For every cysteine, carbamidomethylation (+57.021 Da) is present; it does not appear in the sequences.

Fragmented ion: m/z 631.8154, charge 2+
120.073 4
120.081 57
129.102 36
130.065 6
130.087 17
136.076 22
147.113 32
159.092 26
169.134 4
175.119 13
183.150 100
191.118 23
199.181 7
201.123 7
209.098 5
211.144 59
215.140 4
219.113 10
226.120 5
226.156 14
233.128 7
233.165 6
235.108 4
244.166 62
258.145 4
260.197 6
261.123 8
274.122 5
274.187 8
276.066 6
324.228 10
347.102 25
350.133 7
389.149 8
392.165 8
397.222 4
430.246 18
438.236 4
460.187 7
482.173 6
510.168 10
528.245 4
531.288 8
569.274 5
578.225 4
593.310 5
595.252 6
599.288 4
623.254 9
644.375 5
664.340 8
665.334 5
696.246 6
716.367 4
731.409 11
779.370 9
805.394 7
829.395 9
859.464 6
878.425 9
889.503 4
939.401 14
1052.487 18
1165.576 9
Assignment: PLLCDAYWPK
Est. probability: 0.99
Runners-up: none in contention
Modified residues: only the fixed ones; Elemental formula: C60H87N13O15S; Calculated mass: 1261.6165 Da; Error: -0.2 ppm; Share of listed intensity explained: 63%; Backbone bonds with an ion: 9 of 9; Precursor neutral mass: 1261.616 Da; Order taken from the database: none
Identified fragments:
120.073 4 ?
120.081 57 ?
129.102 36 y1-H2O
130.065 6 ?
130.087 17 y1-NH3
136.076 22 immonium Y
147.113 32 y1
159.092 26 immonium W
169.134 4 ?
175.119 13 ?
183.150 100 a2
191.118 23 ?
199.181 7 ?
201.123 7 ?
209.098 5 ?
211.144 59 b2
215.140 4 ?
219.113 10 ?
226.120 5 ?
226.156 14 y2-H2O
233.128 7 ?
233.165 6 ?
235.108 4 AY internal
244.166 62 y2
258.145 4 ?
260.197 6 ?
261.123 8 ?
274.122 5 LC internal
274.187 8 ?
276.066 6 CD internal
324.228 10 b3
347.102 25 CDA internal
350.133 7 DAY internal
389.149 8 LCD internal
392.165 8 ?
397.222 4 ?
430.246 18 y3
438.236 4 ?
460.187 7 LCDA internal
482.173 6 ?
510.168 10 CDAY internal
528.245 4 ?
531.288 8 ?
569.274 5 ?
578.225 4 ?
593.310 5 y4
595.252 6 ?
599.288 4 b5
623.254 9 ?
644.375 5 ?
664.340 8 y5
665.334 5 ?
696.246 6 ?
716.367 4 ?
731.409 11 ?
779.370 9 y6
805.394 7 ?
829.395 9 ?
859.464 6 ?
878.425 9 ?
889.503 4 ?
939.401 14 y7
1052.487 18 y8
1165.576 9 y9

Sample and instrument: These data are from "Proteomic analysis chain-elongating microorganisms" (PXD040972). Sample details: organism: Clostridium kluyveri-dominated enrichment culture; material: cell pellet; medium: mineral medium. Digestion of the proteins employed trypsin. Mass spectrometer Q Exactive, fragmentation HCD.